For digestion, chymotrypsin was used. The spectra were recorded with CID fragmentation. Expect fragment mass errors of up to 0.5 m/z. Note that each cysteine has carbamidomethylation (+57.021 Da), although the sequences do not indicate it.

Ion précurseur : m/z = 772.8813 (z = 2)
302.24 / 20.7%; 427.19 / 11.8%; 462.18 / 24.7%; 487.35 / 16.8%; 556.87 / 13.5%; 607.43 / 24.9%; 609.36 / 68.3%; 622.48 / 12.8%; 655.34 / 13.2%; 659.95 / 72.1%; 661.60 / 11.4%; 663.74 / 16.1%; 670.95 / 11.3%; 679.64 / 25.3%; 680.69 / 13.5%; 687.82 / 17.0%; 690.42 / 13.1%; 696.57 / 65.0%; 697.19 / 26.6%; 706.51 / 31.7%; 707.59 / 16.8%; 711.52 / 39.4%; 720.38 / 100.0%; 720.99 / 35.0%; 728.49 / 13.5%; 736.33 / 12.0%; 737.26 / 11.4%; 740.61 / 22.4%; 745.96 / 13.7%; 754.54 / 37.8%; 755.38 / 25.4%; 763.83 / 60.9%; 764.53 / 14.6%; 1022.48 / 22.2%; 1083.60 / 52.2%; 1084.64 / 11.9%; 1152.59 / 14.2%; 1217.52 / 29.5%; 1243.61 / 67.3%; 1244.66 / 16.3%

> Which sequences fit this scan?
ILTPENRCVCPVS
Conf.: very high, 99%
Other candidates: nothing close

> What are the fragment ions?
302.24 -> y3; 462.18 -> y4; 487.35 -> y8-H2O^2; 609.36 -> y10^2; 622.48 -> b10^2; 659.95 -> y11^2; 670.95 -> b11^2; 720.38 -> b12^2; 763.83 -> p-H2O^2; 1083.60 -> b9; 1084.64 -> b9 M+1; 1217.52 -> y10; 1243.61 -> b10; 1244.66 -> b10 M+1